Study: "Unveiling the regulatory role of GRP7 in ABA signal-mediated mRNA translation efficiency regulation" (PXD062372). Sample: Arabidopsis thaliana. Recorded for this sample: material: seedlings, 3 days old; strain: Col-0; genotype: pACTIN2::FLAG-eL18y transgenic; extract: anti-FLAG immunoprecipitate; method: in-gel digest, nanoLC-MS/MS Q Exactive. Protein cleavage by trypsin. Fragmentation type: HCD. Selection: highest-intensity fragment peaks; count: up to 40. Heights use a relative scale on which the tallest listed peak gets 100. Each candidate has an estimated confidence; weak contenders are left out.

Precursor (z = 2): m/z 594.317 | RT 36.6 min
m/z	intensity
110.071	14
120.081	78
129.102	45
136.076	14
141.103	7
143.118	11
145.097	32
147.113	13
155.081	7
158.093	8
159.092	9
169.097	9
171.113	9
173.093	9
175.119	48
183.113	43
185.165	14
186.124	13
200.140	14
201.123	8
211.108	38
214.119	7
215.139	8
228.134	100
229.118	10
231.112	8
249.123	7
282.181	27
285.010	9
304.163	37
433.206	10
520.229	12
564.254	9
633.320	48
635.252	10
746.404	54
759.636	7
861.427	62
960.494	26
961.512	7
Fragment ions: y1 +R (175.119), y2 +E (304.163), y3 +E (433.206), y5 +TV (633.320), y6 +L (746.404), y7 +D (861.427), y8 +V (960.494), b2 +LN (228.134), y1-NH3 (158.093), b2-NH3 (211.108), a2 (200.140), int. TV-H2O (183.113), int. NV-CO (186.124), int. TV (201.123), int. NV (214.119), int. LT (215.139), int. DL (229.118)
Match: LNVDLTVEER, 0.99
Intensity explained: 59%
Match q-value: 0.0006
Precursor neutral mass: 1186.619 Da